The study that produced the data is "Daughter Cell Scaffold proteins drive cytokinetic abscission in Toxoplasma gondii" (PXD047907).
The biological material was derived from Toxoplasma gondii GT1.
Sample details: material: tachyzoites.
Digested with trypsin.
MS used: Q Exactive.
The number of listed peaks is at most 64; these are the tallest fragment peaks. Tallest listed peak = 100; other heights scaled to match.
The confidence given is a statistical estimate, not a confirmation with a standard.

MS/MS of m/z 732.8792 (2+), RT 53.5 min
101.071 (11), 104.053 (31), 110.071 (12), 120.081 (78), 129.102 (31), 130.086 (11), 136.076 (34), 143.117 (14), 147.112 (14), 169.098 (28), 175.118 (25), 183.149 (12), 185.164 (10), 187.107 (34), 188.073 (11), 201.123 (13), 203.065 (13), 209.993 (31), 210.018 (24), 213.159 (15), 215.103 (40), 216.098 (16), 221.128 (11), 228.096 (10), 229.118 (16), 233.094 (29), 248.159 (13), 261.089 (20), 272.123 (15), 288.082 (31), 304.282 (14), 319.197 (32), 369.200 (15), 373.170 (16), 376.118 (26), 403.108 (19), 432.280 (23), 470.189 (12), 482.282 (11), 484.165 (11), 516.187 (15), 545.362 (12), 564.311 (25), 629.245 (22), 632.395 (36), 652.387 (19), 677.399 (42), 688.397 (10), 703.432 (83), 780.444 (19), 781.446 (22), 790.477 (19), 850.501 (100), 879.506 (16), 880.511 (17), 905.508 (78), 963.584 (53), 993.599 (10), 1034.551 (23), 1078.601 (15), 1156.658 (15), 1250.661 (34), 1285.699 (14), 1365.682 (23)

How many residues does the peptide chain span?
Residue count: 14.

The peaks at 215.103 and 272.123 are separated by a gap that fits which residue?
That is a gap of 57.020, so it matches glycine (G) (residue mass 57.021).

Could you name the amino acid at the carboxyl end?
K, that is, lysine.

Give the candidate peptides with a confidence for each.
{"VDGN[+0.9840]DLFASLLATK": "99%"}

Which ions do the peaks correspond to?
120.081 → imm(F)
129.102 → y1-H2O
130.086 → y1-NH3
147.112 → y1
187.107 → a2
201.123 → internal SL
215.103 → b2
229.118 → internal DL
248.159 → y2
272.123 → b3
288.082 → internal DGN[+0.9840]
319.197 → y3
403.108 → internal DGN[+0.9840]D
432.280 → y4
484.165 → b5-H2O
545.362 → y5
632.395 → y6
703.432 → y7
850.501 → y8
963.584 → y9
1078.601 → y10
1250.661 → y12
1365.682 → y13

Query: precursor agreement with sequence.
Using the theoretical m/z of 732.8827, one obtains an error of -4.7 ppm.

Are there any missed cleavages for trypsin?
Missed sites: 0.